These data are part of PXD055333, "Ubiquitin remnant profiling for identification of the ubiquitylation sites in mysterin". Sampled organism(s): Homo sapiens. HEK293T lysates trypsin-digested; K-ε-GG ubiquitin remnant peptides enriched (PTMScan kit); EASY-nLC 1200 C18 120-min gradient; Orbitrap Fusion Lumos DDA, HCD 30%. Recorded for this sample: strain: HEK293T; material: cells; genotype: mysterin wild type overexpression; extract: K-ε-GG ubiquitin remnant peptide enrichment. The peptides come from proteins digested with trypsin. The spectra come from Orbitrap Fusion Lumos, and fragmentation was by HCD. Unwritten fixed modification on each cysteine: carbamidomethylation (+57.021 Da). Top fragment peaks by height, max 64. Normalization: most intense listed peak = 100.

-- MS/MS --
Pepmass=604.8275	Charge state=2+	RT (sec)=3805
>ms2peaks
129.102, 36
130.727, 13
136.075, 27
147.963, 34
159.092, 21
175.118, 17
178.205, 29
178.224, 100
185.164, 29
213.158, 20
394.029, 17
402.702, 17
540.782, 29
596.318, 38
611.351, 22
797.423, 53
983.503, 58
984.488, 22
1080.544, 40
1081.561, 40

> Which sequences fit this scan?
#1 KPWWWHLR | very strong, 99%

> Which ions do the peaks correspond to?
| m/z | ion |
|---|---|
| 175.118 | y(1) +R |
| 611.351 | y(4) +WHL |
| 797.423 | y(5) +W |
| 983.503 | y(6) +W |
| 1080.544 | y(7) +P |
| 540.782 | y(7)(2+) |
| 596.318 | precursor-NH3(2+) |
| 159.092 | immonium W |

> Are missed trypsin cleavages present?
No.

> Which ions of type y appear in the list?
y1, y4, y5, y6 and y7.

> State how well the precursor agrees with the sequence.
The calculated m/z is 604.8274, so the error is +0.1 ppm.